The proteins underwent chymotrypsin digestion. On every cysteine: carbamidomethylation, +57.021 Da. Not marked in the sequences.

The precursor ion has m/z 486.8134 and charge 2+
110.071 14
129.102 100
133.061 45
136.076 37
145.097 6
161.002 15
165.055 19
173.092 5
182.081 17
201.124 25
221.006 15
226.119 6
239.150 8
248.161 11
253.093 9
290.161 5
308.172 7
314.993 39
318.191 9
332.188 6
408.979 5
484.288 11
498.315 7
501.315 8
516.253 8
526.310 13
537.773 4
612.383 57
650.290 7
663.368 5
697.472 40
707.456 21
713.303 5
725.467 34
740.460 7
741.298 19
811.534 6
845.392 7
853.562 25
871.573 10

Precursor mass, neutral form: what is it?
That works out to 971.612 Da: (m/z − 1.00728) × 2.

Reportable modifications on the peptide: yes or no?
No, there is none to report.

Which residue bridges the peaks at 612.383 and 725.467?
Taking the difference yields 113.084, in agreement with leucine or isoleucine (L/I), residue mass 113.084.

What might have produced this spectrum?
VRVEKIKT (high)

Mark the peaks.
y2 +KT at 248.161, b4 at 484.288, b5 +K at 612.383, b6 +I at 725.467, b7 +K at 853.562, b2-NH3 at 239.150, b6-H2O at 707.456, a6 at 697.472

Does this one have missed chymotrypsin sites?
Missed sites: 0.

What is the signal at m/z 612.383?
The identity of the m/z 612.383 peak is b5: the first 5 residues (VRVEK), charge 1+.